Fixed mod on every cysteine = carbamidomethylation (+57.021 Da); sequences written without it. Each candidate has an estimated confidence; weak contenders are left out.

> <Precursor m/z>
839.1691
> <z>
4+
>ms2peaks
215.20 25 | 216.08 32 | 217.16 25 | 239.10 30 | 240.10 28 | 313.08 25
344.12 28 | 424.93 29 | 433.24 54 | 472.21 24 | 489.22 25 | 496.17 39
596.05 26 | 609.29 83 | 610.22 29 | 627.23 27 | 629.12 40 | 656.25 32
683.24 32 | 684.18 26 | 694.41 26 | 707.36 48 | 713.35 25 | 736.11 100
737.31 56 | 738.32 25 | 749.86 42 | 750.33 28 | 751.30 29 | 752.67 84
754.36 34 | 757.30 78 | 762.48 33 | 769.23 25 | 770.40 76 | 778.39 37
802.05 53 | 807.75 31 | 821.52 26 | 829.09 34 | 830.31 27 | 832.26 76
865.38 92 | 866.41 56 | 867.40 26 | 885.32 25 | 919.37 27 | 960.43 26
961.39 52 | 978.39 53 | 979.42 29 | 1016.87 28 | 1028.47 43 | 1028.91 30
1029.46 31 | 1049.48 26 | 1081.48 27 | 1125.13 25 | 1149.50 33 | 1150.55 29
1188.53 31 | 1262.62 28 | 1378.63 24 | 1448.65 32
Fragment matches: [(865.38, "b7"), (609.29, "b5"), (832.26, "y7"), (866.41, "b7 iso1"), (433.24, "b7(2+)"), (978.39, "b8"), (961.39, "b8-17"), (496.17, "b4"), (1149.50, "y10"), (1448.65, "y13"), (1188.53, "y21(2+)"), (239.10, "b2"), (979.42, "b8 iso1"), (1150.55, "y10 iso1"), (610.22, "b5 iso1"), (1262.62, "y11"), (1016.87, "y18(2+)"), (750.33, "y20(3+)"), (919.37, "y8"), (1081.48, "y19(2+)"), (960.43, "y17(2+) or b8-18")]
Possible identities:
* THQELQQIQSQLNQTQADLTESNSQLKDK (confidence 99%)
Modifications: none
Calculated monoisotopic mass: 3352.6495 Da
Precursor mass error: -0.7 ppm
Share of listed intensity explained: 36%
Bond coverage: 13 of 28
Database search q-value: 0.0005
Species: Trichodesmium erythraeum

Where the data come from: Sample: Trichodesmium erythraeum IMS101. Sample conditions: strain: IMS101. The protease here was trypsin. Spectra from Orbitrap Fusion. Fragment m/z values are accurate only to about 0.5.